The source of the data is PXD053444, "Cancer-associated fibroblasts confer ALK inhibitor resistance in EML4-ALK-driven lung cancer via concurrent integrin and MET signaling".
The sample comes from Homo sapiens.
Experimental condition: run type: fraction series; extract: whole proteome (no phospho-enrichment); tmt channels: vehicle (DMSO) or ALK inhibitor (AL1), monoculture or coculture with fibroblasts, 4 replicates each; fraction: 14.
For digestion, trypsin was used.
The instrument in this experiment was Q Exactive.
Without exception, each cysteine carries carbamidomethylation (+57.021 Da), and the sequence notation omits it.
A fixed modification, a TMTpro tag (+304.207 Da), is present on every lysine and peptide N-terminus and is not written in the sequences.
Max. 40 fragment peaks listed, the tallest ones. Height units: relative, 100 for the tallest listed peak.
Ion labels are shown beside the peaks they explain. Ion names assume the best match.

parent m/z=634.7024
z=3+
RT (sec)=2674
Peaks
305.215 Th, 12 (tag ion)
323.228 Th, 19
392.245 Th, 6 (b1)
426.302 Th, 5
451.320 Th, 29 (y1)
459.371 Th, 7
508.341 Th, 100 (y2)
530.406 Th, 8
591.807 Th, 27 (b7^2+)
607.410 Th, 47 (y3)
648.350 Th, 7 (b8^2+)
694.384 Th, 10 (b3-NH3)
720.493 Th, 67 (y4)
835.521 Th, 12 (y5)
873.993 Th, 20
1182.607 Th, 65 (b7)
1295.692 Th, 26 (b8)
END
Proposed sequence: SRYEQVDLVGK (99%)
Modifications: only the fixed ones
Molecular formula: C72[13C]14H142N18[15N]4O25
Mass error: -0.7 ppm
Matched intensity: 88%
Backbone bonds with an ion: 6 of 10
Species: Homo sapiens
Measured neutral mass: 1901.085 Da
Order not shown by the fragments: R2-V6